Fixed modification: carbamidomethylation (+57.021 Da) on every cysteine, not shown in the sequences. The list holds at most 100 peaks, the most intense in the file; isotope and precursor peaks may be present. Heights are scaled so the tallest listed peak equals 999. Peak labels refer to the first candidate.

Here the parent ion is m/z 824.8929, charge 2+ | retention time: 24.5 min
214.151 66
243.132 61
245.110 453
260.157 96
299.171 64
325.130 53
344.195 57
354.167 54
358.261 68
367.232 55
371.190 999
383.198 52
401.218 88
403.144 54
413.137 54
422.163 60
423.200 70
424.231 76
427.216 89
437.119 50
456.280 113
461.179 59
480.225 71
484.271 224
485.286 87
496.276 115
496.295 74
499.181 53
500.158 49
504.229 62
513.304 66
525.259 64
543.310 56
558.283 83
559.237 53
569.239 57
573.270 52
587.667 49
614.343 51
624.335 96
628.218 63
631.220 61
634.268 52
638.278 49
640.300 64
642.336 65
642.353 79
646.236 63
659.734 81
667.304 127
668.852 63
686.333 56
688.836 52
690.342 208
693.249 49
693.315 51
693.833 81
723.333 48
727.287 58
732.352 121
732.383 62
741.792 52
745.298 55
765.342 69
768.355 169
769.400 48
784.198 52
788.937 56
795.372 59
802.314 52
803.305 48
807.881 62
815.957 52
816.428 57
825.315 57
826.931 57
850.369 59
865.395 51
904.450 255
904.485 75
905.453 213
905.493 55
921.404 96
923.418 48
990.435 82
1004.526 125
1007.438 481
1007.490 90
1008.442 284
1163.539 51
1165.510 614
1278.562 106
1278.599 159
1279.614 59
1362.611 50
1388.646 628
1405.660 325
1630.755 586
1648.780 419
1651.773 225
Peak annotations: b3 371.190, y13-H2O 1388.646, y11 1165.510, y9 1007.438, y2 245.110, precursor 1648.780, y9 M+1 1008.442, b4 484.271, y14++ 768.355, y12 1278.599, y6 667.304, a4 456.280, b6-H2O 624.335, y9-NH3 990.435, b13-H2O++ 693.833, b6 642.353, VHDA internal 423.200, QIG internal 299.171, y9++ 504.229, b2 243.132, y7 795.372, b3-NH3 354.167
Potential peptides:
1. IEQIGTPDQVHDAPE, 0.99
PTMs: none; Calculated monoisotopic mass: 1647.7740 Da; Matched intensity: 46%; Backbone bonds with an ion: 8 of 14; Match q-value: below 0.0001; Protein: Sulfate/thiosulfate import ATP-binding protein CysA (cysA, Q9A7X1); Position in protein: 215-229; Species: Caulobacter vibrioides; Measured neutral mass: 1647.771 Da; Specificity: one end was not made by the enzyme; Order not fixed by the main ion series: G5-T6, P7-D8, V10-A13, P14-E15

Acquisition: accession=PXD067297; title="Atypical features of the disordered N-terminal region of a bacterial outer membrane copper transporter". Organism: Caulobacter vibrioides NA1000. Sample details: strain: NA1000; medium: PYE. Peptides were produced with trypsin as the protease. Data were collected on timsTOF Pro.